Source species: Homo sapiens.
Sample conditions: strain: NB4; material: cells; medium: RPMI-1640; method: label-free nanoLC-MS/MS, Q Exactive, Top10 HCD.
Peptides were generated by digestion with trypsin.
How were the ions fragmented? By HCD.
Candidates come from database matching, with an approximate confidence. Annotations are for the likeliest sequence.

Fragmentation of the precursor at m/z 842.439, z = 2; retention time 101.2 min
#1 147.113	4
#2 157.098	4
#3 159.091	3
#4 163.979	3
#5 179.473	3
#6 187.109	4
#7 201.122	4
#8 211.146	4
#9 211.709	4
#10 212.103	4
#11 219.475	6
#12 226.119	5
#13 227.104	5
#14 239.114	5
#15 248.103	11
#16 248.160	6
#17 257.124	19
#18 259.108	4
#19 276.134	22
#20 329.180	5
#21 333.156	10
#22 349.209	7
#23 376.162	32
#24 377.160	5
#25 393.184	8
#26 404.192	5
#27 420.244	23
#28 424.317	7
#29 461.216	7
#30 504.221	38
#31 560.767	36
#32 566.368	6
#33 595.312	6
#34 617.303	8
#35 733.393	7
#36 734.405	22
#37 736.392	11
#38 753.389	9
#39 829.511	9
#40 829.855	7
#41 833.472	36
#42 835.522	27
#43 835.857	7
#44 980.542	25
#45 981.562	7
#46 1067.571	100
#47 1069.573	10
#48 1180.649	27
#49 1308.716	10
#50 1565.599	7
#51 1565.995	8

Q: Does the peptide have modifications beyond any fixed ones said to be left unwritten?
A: Yes - carbamylation on the N-terminus.

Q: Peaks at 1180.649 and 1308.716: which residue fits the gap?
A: The match is glutamine (Q): gap 128.067, residue mass 128.059.

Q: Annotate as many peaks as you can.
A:
- 147.113: y1 +K
- 248.160: y2 +T
- 349.209: y3 +T
- 420.244: y4 +A
- 734.405: y7 +NSI
- 833.472: y8 +V
- 980.542: y9 +F
- 1067.571: y10 +S
- 1180.649: y11 +I
- 1308.716: y12 +Q
- 248.103: b2 +[Carbamyl]-GF
- 376.162: b3 +Q
- 504.221: b4 +Q
- 617.303: b5 +I
- 201.122: internal-IS
- 257.124: internal-QQ
- 276.134: internal-FQ
- 329.180: internal-QIS
- 404.192: internal-FQQ

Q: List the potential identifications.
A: [Carbamyl]-GFQQISFVNSIATTK
Confidence in the match: 99%
Runners-up: none in contention

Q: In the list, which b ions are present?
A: b2, b3, b4 and b5.